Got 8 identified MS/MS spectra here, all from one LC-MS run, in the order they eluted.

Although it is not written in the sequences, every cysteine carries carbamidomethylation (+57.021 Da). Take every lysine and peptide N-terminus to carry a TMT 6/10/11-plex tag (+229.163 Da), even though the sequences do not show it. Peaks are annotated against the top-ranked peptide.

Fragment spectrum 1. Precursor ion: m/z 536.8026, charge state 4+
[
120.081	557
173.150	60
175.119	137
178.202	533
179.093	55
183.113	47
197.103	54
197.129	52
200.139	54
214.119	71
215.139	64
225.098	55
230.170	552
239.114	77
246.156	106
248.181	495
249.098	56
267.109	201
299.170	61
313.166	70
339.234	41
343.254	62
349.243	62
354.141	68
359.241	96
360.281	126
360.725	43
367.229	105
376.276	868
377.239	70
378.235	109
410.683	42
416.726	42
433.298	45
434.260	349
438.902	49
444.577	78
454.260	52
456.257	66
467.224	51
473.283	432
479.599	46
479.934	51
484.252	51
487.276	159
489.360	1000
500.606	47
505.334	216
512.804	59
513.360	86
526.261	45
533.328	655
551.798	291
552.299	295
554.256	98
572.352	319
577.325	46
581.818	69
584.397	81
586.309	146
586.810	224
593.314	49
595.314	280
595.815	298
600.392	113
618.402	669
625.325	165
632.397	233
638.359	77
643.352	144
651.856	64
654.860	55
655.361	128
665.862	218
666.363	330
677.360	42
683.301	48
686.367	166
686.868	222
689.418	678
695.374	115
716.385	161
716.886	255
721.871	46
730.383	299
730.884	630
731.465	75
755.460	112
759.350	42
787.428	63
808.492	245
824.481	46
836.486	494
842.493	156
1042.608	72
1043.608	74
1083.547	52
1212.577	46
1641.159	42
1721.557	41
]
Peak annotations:
120.081  F immonium
197.103  int. SH-CO
225.098  int. SH
230.170  whole tag
239.114  int. HE-CO
249.098  int. HE-H2O
267.109  int. HE
349.243  a1
354.141  int. HES
376.276  y1
377.239  b1
378.235  y4^2+
434.260  b2
467.224  int. HESL
487.276  b7^2+
489.360  y2
505.334  a3
512.804  y7-H2O^2+
533.328  b3
551.798  b8^2+
552.299  b8^2+ iso1
577.325  y8-H2O^2+
586.309  b9-H2O^2+
595.314  b9^2+
595.815  b9^2+ iso1
600.392  y3-H2O
618.402  y3
632.397  b4
651.856  b10^2+
654.860  y9^2+
686.367  b11-H2O^2+
686.868  b11-H2O^2+ iso1
689.418  b5
695.374  b11^2+
755.460  y4
808.492  a6
824.481  y5-H2O
836.486  b6
842.493  y5
1042.608  y7
1043.608  y7 iso1
Likeliest peptide: FGVVGFHESLSHELK
Match probability: 99%
Mods: only the fixed ones | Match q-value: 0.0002 | Protein: Retinol dehydrogenase 10 (Rdh10, Q8VCH7) | Position in protein: 215-229

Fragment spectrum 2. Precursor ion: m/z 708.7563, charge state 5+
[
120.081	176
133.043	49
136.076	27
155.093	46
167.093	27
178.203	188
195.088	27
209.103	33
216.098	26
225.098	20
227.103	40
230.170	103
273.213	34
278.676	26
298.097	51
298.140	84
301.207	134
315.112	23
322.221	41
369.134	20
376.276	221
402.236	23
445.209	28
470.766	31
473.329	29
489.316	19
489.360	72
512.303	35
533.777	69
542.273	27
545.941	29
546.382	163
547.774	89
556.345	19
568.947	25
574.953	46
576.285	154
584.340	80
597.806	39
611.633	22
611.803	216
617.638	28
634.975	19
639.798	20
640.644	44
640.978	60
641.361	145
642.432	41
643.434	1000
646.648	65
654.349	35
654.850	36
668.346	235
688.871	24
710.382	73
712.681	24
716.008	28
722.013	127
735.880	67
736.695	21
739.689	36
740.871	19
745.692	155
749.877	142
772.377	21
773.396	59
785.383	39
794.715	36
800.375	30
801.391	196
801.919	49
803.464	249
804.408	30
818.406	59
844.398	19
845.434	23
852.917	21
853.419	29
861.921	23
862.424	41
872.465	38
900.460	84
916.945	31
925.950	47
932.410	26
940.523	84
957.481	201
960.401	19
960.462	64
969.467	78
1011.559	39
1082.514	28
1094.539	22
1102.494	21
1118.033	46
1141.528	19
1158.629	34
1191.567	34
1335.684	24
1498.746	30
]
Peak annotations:
120.081  F immonium
133.043  C(cam) immonium
136.076  Y immonium
167.093  int. GH-CO
195.088  int. GH
209.103  int. AH
216.098  int. SQ
225.098  int. HS
227.103  int. PE
230.170  whole tag
273.213  a1
298.097  int. HC
298.140  int. PEA
301.207  b1
315.112  int. CPG
322.221  y4^2+
369.134  int. AHC
376.276  y1
402.236  y5^2+
445.209  int. PEAF
470.766  y6^2+
489.360  y2
545.941  b13^3+
546.382  y3
547.774  b8^2+
556.345  a3
574.953  b14^3+
576.285  b9^2+
584.340  b3
611.803  b10^2+
617.638  b15^3+
641.361  b4
643.434  y4
646.648  b16^3+
668.346  b11^2+
688.871  y10^2+
722.013  b18^3+
740.871  b12-H2O^2+
745.692  b19^3+
749.877  b12^2+
773.396  y18^3+
794.715  b20^3+
801.391  b5
801.919  y12^2+
803.464  y5
818.406  b13^2+
845.434  y13^2+
852.917  b14-H2O^2+
853.419  b14-H2O^2+ iso1
861.921  b14^2+
862.424  b14^2+ iso1
872.465  a6
900.460  b6
916.945  b15-H2O^2+
925.950  b15^2+
940.523  y6
957.481  b7
960.462  b16-H2O^2+
969.467  b16^2+
1011.559  y7
1082.514  b18^2+
1094.539  b8
1118.033  b19^2+
1158.629  y8
1191.567  b20^2+
1335.684  b11
1498.746  b12
Likeliest peptide: APWGCVGHGALYHSQSPEAFFAHCPGIK
Match probability: 99%
Mods: only the fixed ones | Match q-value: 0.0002 | Protein: 2-oxoisovalerate dehydrogenase subunit beta, mitochondrial (Bckdhb, Q6P3A8) | Position in protein: 182-209

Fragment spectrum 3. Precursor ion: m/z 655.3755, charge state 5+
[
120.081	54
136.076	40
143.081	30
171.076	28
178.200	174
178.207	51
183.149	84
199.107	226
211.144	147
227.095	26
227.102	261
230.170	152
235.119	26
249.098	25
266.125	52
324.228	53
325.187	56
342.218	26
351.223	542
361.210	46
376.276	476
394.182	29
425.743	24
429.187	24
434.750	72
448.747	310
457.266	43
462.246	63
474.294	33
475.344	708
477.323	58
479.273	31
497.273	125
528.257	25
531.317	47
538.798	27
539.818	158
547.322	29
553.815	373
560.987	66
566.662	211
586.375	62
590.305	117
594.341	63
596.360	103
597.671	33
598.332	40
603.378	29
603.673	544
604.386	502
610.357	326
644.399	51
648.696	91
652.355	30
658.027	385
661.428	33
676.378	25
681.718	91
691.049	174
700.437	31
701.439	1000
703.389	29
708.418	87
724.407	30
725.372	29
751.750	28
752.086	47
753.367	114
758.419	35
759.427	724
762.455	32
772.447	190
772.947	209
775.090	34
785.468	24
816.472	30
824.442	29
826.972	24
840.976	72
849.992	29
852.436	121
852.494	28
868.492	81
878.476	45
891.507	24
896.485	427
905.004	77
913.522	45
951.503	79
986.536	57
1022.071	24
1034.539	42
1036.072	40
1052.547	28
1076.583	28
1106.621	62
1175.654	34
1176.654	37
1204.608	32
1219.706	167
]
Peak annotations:
136.076  Y immonium
183.149  int. PL-CO
199.107  int. PE-CO
211.144  int. PL
227.102  int. PE
230.170  whole tag
235.119  int. HP
266.125  int. QH
324.228  int. PLI
325.187  int. PVQ
342.218  y4-H2O^2+
351.223  y4^2+
361.210  b1
376.276  y1
394.182  int. QHQ
429.187  int. HQY
448.747  b6^2+
462.246  int. PVQH
474.294  b2
475.344  y2
497.273  b7^2+
528.257  int. HQYV
531.317  b3
553.815  b8^2+
560.987  b13^3+
586.375  y3-H2O
590.305  int. PVQHQ
603.673  b14^3+
604.386  y3
610.357  b9^2+
644.399  b4
658.027  b15^3+
691.049  b16^3+
701.439  y4
708.418  b11^2+
753.367  int. PVQHQY
759.427  b5
772.447  b12^2+
772.947  b12^2+ iso1
840.976  b13^2+
868.492  a6
878.476  b6-H2O
896.485  b6
905.004  b14^2+
986.536  b15^2+
1036.072  b16^2+
1106.621  b8
1219.706  b9
Likeliest peptide: MIGLDHPLIPVQHQYVVTSTIPEVK
Match probability: 99%
Mods: only the fixed ones | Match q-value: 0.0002 | Protein: Dimethylglycine dehydrogenase, mitochondrial (Dmgdh, Q9DBT9) | Position in protein: 251-275

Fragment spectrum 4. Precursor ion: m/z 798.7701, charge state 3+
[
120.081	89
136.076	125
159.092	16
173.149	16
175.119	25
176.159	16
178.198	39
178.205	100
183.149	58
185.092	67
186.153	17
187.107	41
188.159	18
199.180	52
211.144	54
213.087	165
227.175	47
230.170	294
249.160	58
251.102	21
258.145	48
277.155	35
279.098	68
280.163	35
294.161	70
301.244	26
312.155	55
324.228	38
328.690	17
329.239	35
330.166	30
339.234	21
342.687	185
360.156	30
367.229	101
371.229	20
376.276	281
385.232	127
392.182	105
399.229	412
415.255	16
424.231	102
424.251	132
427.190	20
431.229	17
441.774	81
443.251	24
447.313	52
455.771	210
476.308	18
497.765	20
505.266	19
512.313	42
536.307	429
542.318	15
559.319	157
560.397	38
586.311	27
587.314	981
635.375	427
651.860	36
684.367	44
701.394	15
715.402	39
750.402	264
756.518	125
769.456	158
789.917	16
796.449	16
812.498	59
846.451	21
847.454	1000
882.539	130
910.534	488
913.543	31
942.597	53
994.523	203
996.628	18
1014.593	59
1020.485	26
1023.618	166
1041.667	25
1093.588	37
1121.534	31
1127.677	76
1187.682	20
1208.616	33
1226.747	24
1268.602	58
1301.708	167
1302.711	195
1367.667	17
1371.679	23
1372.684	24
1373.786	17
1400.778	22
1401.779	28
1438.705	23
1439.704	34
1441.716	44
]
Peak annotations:
120.081  F immonium
136.076  Y immonium
183.149  int. PL-CO
185.092  int. PD-CO
199.180  int. LI-CO
211.144  int. PL
213.087  int. PD
227.175  int. LI
230.170  whole tag
249.160  int. LY-CO
251.102  int. YD-CO
277.155  int. LY
279.098  int. YD
294.161  b3^2+
312.155  int. PDV
324.228  int. PLI
339.234  a1
342.687  b4^2+
360.156  int. FPD
367.229  b1
376.276  y1
392.182  int. LYD
399.229  b5^2+
424.231  y5^2+
424.251  b2
431.229  int. GYPL
455.771  b6^2+
497.765  y6^2+
505.266  int. ILYD
512.313  b7^2+
536.307  y2
559.319  a3
587.314  b3
635.375  y3
684.367  b4
715.402  int. PLILYD
750.402  y4
847.454  y5
882.539  a6
910.534  b6
994.523  y6
1023.618  b7
1093.588  y7
1208.616  y8
1301.708  b9
1302.711  b9 iso1
1371.679  y9
1372.684  y9 iso1
1400.778  b10
1401.779  b10 iso1
Likeliest peptide: HGYPLILYDVFPDVCK
Match probability: 99%
Mods: only the fixed ones | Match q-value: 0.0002 | Protein: 3-hydroxyisobutyrate dehydrogenase, mitochondrial (Hibadh, Q99L13) | Position in protein: 60-75

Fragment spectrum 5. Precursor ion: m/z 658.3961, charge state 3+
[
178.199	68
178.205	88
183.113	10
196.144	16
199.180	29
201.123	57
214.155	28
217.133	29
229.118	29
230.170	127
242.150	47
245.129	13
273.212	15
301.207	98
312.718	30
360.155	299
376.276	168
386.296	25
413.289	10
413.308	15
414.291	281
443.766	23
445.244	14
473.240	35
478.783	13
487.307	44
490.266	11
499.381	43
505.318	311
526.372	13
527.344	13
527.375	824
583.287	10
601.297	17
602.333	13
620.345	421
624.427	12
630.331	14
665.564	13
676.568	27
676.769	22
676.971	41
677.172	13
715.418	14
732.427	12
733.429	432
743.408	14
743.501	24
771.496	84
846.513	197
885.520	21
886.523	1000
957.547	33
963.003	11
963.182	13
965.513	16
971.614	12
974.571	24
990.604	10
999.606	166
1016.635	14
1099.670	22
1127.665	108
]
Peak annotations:
201.123  int. DL-CO
214.155  int. LQ-CO
217.133  int. PF-CO
229.118  int. DL
230.170  whole tag
242.150  int. LQ
245.129  int. PF
273.212  a1
301.207  b1
360.155  int. PFD
376.276  y1
386.296  a2
414.291  b2
473.240  int. LPFD
478.783  y6-H2O^2+
487.307  y2-H2O
499.381  a3
505.318  y2
527.375  b3
601.297  int. PFDLQ
602.333  y3-H2O
620.345  y3
624.427  b4
715.418  y4-H2O
733.429  y4
743.501  a5
771.496  b5
846.513  y5
886.523  b6
957.547  y6-NH3
971.614  a7
974.571  y6
999.606  b7
1099.670  a8
1127.665  b8
Likeliest peptide: AILPFDLQIIDEK
Match probability: 99%
Mods: only the fixed ones | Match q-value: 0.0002 | Protein: Acyl-coenzyme A synthetase ACSM1, mitochondrial (Acsm1, Q91VA0) | Position in protein: 388-400

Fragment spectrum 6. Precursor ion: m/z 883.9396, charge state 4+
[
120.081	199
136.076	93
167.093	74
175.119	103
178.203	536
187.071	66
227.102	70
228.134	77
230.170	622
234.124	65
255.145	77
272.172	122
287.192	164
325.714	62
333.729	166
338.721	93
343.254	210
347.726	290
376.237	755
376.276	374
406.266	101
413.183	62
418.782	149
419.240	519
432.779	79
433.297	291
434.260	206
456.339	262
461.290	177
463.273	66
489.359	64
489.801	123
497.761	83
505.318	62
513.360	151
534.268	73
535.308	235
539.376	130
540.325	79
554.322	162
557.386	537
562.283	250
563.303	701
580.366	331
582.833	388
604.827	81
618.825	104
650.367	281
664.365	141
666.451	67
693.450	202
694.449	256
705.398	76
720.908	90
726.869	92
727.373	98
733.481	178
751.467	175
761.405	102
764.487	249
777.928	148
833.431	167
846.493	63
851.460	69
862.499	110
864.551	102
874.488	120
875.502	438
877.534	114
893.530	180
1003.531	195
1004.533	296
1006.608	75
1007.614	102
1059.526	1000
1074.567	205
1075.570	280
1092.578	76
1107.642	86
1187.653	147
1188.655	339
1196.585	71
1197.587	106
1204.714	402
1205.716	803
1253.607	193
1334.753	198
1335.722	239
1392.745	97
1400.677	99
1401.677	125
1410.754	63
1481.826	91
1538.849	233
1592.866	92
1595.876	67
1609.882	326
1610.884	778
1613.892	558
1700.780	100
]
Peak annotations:
120.081  F immonium
136.076  Y immonium
175.119  y1
228.134  int. GLG
230.170  whole tag
255.145  y2-NH3
272.172  y2
338.721  b4-H2O^2+
343.254  b1
347.726  b4^2+
376.237  b5^2+
413.183  int. PEW
419.240  y3
432.779  b6^2+
456.339  b2
461.290  b7^2+
489.801  b8^2+
534.268  y4
539.376  b3-H2O
554.322  b9^2+
557.386  b3
582.833  b10^2+
664.365  b11^2+
666.451  a4
694.449  b4
720.908  b12^2+
751.467  b5
777.928  b13^2+
833.431  y6
851.460  b14^2+
864.551  b6
1059.526  y8
1107.642  b9
1196.585  y9
1253.607  y10
1400.677  y11
1401.677  y11 iso1
1700.780  y14
Likeliest peptide: LITHGLGGEGYLNFMGNEFGHPEWLDFPR
Match probability: 99%
Mods: only the fixed ones | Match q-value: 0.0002
Likely also present: GFEPTLEALFGK (2+), giving y1 376.276, y2 433.297, b2 434.260, b3 563.303, y3 580.366, y4 693.450, b5 761.405, y5 764.487, b6 874.488, y6 893.530, b7 1003.531, y7 1006.608, b8 1074.567, b9 1187.653, y9 1204.714

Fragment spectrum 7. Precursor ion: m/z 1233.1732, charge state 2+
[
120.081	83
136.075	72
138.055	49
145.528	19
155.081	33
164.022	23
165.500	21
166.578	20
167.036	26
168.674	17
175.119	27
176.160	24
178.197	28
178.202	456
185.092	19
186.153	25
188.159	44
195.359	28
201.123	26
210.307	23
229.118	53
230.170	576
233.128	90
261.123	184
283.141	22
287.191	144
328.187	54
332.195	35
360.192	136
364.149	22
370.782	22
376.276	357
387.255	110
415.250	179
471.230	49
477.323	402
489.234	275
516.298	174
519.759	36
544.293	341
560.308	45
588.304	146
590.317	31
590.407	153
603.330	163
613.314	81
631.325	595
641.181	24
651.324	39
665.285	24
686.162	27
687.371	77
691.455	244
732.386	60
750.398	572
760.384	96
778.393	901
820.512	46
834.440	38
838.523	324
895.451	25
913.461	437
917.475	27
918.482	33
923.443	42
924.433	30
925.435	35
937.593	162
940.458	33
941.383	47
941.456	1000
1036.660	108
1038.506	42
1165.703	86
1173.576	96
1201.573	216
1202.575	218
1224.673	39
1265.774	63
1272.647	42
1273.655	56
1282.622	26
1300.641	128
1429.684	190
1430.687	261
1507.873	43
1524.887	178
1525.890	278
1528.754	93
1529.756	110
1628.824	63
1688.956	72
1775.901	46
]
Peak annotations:
120.081  F immonium
136.075  Y immonium
201.123  int. VE-CO
229.118  int. VE
230.170  whole tag
233.128  int. YP-CO
261.123  int. YP
287.191  b1
328.187  int. VEV
360.192  int. PYV
364.149  int. ESF
376.276  y1
387.255  a2
415.250  b2
477.323  y2
489.234  int. PYVE
516.298  a3
544.293  b3
588.304  int. PYVEV
590.407  y3
603.330  a4
613.314  b4-H2O
631.325  b4
687.371  int. PYVEVV
691.455  y4
750.398  a5
760.384  b5-H2O
778.393  b5
820.512  y5-H2O
838.523  y5
913.461  a6
923.443  b6-H2O
924.433  b6-NH3
925.435  b6-NH3 iso1
937.593  y6
941.456  b6
1036.660  y7
1038.506  b7
1165.703  y8
1173.576  a8
1201.573  b8
1202.575  b8 iso1
1272.647  a9
1273.655  a9 iso1
1282.622  b9-H2O
1300.641  b9
1429.684  b10
1430.687  b10 iso1
1507.873  y11-NH3
1524.887  y11
1525.890  y11 iso1
1528.754  b11
1529.756  b11 iso1
Likeliest peptide: GQESFYPYVEVVFTITK
Match probability: 99%
Mods: only the fixed ones | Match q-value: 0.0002 | Protein: 5-hydroxyisourate hydrolase (Urah, Q9CRB3) | Position in protein: 80-96

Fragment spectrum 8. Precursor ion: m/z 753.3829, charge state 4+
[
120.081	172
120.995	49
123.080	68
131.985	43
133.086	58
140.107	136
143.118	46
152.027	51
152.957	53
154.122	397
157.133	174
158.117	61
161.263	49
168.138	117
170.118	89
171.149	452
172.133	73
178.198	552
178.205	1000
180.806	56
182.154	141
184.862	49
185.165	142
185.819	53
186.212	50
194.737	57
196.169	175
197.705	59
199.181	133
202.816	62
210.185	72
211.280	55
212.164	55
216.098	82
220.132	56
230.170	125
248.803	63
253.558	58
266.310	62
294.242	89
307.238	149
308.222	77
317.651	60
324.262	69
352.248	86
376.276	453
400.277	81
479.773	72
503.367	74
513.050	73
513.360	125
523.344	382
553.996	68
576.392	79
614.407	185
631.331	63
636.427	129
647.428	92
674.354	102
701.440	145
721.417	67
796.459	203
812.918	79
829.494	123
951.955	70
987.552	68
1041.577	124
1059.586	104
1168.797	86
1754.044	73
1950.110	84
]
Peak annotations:
120.081  F immonium
230.170  whole tag
376.276  y1
400.277  b2
513.360  b3
523.344  y2
614.407  b4
636.427  y3
701.440  b5
796.459  y4
829.494  b6
1041.577  b8-H2O
1059.586  b8
Likeliest peptide: AVLTSQETLFGGSDCTGNFCLFK
Match probability: 90%
Mods: only the fixed ones | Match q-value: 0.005 | Protein: Serotransferrin (Tf, Q921I1) | Position in protein: 619-641

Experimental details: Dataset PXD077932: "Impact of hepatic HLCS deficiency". This sample is of Mus musculus origin. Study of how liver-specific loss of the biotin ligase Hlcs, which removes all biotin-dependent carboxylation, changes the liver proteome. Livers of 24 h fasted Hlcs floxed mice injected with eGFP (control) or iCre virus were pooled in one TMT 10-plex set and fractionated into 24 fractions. Experimental condition: run type: fraction series; material: liver; genotype: Hlcs floxed; time: 24 h fasted; tmt mix: eGFP-injected control and iCre-injected Hlcs liver knockout; fraction: 11. The protease used was trypsin. Tandem mass spectra were obtained on Orbitrap Fusion Lumos by means of HCD fragmentation.